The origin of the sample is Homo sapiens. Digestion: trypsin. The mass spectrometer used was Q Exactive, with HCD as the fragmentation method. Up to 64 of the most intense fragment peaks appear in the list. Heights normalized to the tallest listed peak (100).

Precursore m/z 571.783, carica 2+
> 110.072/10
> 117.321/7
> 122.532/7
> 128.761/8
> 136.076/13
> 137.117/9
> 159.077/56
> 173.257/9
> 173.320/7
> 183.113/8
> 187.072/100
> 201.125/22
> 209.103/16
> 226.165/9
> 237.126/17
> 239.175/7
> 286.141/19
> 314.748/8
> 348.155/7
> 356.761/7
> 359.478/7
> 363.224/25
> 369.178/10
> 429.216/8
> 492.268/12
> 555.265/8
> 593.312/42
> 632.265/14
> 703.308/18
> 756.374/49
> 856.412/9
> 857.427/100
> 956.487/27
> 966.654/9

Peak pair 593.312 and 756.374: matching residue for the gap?
The separation is 163.062, consistent with tyrosine (Y) at residue mass 163.063.

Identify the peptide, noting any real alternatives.
DAVTYTEHAK[Label:13C(6)15N(2)] (confidence 99%)

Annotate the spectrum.
110.072 immonium H | 136.076 immonium Y | 137.117 y1-H2O | 159.077 a2 | 183.113 internal VT-H2O | 187.072 b2 | 201.125 internal VT | 209.103 internal HA | 226.165 y2 | 286.141 b3 | 363.224 y3 | 369.178 b4-H2O | 429.216 y7^2 | 492.268 y4 | 593.312 y5 | 756.374 y6 | 857.427 y7 | 956.487 y8